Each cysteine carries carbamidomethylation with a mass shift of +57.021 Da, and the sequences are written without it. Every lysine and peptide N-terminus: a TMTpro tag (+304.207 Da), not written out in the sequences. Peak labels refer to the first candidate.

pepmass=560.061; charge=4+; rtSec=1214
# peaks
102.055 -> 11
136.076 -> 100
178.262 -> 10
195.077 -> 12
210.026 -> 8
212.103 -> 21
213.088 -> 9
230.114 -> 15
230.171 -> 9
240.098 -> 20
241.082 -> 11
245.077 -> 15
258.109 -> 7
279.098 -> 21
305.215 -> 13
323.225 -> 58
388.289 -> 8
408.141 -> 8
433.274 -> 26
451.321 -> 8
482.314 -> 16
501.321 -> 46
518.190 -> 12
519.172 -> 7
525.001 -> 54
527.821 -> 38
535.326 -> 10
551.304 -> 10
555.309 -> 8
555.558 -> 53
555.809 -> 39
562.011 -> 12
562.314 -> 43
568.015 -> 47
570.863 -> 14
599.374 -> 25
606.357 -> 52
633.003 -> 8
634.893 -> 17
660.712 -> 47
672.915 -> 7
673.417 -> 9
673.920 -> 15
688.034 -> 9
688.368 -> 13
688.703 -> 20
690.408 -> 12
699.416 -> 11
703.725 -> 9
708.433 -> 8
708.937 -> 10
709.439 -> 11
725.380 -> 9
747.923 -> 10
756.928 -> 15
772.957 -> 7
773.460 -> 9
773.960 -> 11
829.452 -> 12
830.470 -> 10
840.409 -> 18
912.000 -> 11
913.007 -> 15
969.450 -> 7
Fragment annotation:
imm(Y)	136.076
parent-H2O++++	555.558
b2	562.314
parent-NH3++++	555.809
b1	433.274
y8++	599.374
int. EAG-H2O	240.098
b4	840.409
y9++	634.893
y11++	756.928
y7++	570.863
tag ion	305.215
y10-H2O++	690.408
y12-H2O++	829.452
y10++	699.416
imm(E)	102.055
y11-H2O++	747.923
b3	725.380
y1	451.321
int. EYD	408.141
int. EAG	258.109
b5	969.450
Suggested sequence: QEYDEAGPSIVHRK (99%)
Modifications: only the fixed ones
Molecular formula: C86[13C]14H159N23[15N]4O30
Monoisotopic mass: 2236.2097 Da
Neutral mass: 2236.215 Da
Order not shown by the fragments: P8-R13

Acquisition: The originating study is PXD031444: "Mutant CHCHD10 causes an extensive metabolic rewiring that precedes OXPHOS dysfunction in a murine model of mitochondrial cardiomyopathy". The sample was taken from Mus musculus. Protease for the digest: trypsin. Spectra from Orbitrap Fusion Lumos, fragmentation method HCD.